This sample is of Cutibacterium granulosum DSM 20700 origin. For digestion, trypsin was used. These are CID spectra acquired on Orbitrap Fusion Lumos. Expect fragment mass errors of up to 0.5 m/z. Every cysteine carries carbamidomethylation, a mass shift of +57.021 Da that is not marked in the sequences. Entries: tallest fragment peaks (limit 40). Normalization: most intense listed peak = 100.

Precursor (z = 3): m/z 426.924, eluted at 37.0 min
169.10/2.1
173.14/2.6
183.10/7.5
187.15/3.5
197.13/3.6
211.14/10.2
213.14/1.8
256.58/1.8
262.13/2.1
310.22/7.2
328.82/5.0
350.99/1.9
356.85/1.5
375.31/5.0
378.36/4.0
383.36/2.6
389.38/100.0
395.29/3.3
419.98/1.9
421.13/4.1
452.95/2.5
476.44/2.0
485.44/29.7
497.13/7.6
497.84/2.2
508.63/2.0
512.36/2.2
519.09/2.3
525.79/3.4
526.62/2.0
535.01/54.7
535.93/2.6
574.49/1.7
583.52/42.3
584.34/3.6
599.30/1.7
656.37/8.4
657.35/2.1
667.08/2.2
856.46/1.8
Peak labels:
262.13: y2
512.36: y4
656.37: y6
328.82: y6^2
378.36: y7^2
856.46: y8
485.44: y9^2
535.01: y10^2
583.52: y11^2
389.38: y11^3
211.14: b2
310.22: b3
452.95: b9^2
183.10: a2
421.13: precursor-18^3
657.35: y6 iso1
Suggested sequence: LPVLTVGSHLSR
Chance of being right: 0.99
Modifications: none; Chemical formula: C57H99N17O16; Bonds covered: 9 of 11; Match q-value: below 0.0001; From protein: NADH dehydrogenase subunit G (H641_05913, U1GDW7); Location: 30-41; Taxon: Cutibacterium granulosum; Observed mass: 1277.750 Da